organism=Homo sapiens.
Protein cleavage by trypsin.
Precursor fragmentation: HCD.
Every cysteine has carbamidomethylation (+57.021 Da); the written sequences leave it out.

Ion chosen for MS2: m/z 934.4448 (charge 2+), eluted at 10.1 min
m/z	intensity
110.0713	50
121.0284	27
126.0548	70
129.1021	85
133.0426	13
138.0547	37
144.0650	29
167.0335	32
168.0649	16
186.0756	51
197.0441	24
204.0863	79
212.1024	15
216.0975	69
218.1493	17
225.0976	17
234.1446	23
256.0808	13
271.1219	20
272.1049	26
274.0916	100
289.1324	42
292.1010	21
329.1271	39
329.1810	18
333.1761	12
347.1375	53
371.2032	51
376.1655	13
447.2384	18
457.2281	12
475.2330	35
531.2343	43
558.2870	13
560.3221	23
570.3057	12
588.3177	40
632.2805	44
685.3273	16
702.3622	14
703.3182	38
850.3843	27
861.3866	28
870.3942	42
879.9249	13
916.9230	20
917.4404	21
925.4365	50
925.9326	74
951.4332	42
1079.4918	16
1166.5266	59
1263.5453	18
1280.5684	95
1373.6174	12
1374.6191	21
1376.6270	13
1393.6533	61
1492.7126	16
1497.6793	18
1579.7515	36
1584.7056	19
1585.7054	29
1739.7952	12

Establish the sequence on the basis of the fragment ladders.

The 2+ precursor ion, m/z 934.4448, has neutral mass 1866.875 Da.

Series: y; read from: C-terminus; start: water plus a proton (19.018):
y2 234.1446: +215.1268 = possibly K + S
y3 371.2032: +137.0586 = H
y4 531.2343: +160.0311 = C(+57.02)
y5 632.2805: +101.0462 = T
y6 703.3182: +71.0377 = A
y7 850.3843: +147.0661 = F
y8 951.4332: +101.0489 = T
y9 1079.4918: +128.0586 = Q
y10 1166.5266: +87.0348 = S
y11 1280.5684: +114.0418 = N
y12 1393.6533: +113.0849 = L/I
y13 1492.7126: +99.0593 = V
y14 1579.7515: +87.0389 = S
y15 1739.7952: +160.0437 = C(+57.02)
Last y ion to whole peptide (MH+): 128.09 = K

Reading the b ions from the N-terminus, with a proton (1.007) as the start:
b2 289.1324: +288.1251 = possibly C(+57.02) + K
b3 376.1655: +87.0331 = S
b4 475.2330: +99.0675 = V
b5 588.3177: +113.0847 = L/I
b6 702.3622: +114.0445 = N
b 1497.6793: +795.3171 = residues not identified by this step
The last b ion falls 352.19 short of MH+ minus water, which corresponds to residues not identified by this step

Result: KCSVLNSQTFATCH[gap 215.1268], incomplete where a mass is shown. L = Leu or Ile.

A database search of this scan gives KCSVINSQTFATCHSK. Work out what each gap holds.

215.1268 = SK (calculated 215.127)
Calculated mass 1866.872 Da; observed 1866.875 Da.

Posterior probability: 99%
Interpreted peaks:
1280.57	y11+
129.10	y1-H2O+
925.93	precursor-NH3++
216.10	internal SQ
1393.65	y12+
1166.53	y10+
347.14	internal CSV
371.20	y3+
925.44	precursor-H2O++
110.07	imm. H
632.28	y5+
531.23	y4+
951.43	y8+
289.13	b2+
870.39	y15++
588.32	b5+
329.13	internal CSV-H2O
703.32	y6+
1579.75	y14+
475.23	b4+
861.39	b15++
850.38	y7+
272.10	b2-NH3+
234.14	y2+
560.32	a5+
271.12	b2-H2O+
1497.68	b13+
447.24	a4+
1263.55	y11-NH3+
225.10	internal HS
685.33	b6-NH3+
1492.71	y13+
1079.49	y9+
702.36	b6+
133.04	imm. C(cam)
1376.63	y12-NH3+
376.17	b3+
570.31	b5-H2O+
1739.80	y15+